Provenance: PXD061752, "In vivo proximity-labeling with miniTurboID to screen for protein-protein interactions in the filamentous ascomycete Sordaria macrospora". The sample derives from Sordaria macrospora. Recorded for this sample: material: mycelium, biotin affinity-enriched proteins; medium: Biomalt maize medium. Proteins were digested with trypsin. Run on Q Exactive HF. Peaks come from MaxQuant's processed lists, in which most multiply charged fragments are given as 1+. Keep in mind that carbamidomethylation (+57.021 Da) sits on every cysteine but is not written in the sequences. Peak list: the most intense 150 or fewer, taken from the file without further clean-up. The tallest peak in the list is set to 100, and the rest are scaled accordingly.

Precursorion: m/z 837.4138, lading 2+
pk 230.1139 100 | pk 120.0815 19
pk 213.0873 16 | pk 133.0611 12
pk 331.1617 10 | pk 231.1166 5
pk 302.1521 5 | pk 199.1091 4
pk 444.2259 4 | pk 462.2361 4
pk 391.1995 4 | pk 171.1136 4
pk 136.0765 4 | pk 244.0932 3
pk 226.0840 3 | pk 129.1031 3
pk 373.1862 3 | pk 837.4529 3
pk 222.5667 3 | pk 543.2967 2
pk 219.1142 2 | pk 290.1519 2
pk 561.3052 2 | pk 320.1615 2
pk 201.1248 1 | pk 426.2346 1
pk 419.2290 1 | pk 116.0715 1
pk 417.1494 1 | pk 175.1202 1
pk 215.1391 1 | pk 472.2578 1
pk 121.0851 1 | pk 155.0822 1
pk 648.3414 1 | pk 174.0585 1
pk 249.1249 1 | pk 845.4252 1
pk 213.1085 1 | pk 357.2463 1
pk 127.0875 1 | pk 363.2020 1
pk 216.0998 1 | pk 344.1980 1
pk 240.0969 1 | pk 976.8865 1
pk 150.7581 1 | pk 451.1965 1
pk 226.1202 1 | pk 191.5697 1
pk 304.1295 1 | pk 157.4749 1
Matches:
1. ATFAAVSNTYGFLTPN - 90%
Monoisotopic mass: 1672.8097 Da
Precursor mass error: +2.0 ppm
Measured neutral mass: 1672.813 Da
Residues whose order the peaks leave open: A1-F3, N8-L13
Marked peaks: 133.0611 = y1+, 230.1139 = y2+, 331.1617 = y3+, 320.1615 = b3+, 391.1995 = b4+, 462.2361 = b5+, 561.3052 = b6+, 648.3414 = b7+, 213.0873 = y2-NH3+, 426.2346 = y4-H2O+, 155.0822 = b2-H2O+, 302.1521 = b3-H2O+, 373.1862 = b4-H2O+, 444.2259 = b5-H2O+, 543.2967 = b6-H2O+, 845.4252 = b9-H2O+, 363.2020 = a4+, 171.1136 = int AV, 199.1091 = int TP, 215.1391 = int LT, 216.0998 = int NT, 219.1142 = int FA, 249.1249 = int TF, 290.1519 = int FAA, 419.2290 = int GFLT, 120.0815 = Imm-F, 136.0765 = Imm-Y, 121.0851 = Imm-F M+1, 231.1166 = y2+ M+1